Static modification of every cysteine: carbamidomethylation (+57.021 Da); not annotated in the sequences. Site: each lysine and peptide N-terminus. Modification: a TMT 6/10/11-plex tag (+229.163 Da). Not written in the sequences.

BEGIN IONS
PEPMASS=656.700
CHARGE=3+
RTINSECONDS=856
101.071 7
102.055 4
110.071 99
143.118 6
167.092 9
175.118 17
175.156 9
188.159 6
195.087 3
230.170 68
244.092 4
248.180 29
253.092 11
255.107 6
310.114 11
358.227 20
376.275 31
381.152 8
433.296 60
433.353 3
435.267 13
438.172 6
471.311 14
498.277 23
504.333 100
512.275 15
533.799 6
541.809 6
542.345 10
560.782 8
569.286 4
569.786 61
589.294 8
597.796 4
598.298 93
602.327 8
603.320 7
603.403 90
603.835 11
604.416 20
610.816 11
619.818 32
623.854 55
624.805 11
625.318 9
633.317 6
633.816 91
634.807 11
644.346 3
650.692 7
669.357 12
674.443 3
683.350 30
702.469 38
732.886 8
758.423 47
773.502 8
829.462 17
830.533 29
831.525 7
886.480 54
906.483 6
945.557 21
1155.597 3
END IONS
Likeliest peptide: QIATN[Deamidated]AGHDGAVVAGK (confidence 0.98)
Modified residues: deamidation on N5 | Explained intensity: 76% | Bond coverage: 14 of 15 | Observed mass: 1967.078 Da | Order taken from the database: T4-N5
Ions assigned: immonium Q (101.071); immonium H (110.071); GH-CO internal (167.092); GH internal (195.087); tag ion (230.170); N[Deamidated]AG internal (244.092); HD internal (253.092); GHD internal (310.114); b1 (358.227); y1 (376.275); N[Deamidated]AGH internal (381.152); y2 (433.296); b2 (471.311); y3 (504.333); b8 2+ (512.275); y9 2+ (541.809); b3 (542.345); b9-H2O 2+ (560.782); b9 2+ (569.786); b10-H2O 2+ (589.294); b10 2+ (598.298); y4 (603.403); b11-H2O 2+ (624.805); b11 2+ (633.816); precursor-H2O 3+ (650.692); b12 2+ (683.350); y5 (702.469); b13 2+ (732.886); b5 (758.423); y6 (773.502); b6 (829.462); y7 (830.533); b7 (886.480); y8 (945.557)

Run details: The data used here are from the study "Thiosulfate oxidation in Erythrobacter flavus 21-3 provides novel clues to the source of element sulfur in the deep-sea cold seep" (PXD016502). Species: Qipengyuania flava. The protein sample was treated with trypsin for digestion. Instrument: Q Exactive Plus, HCD.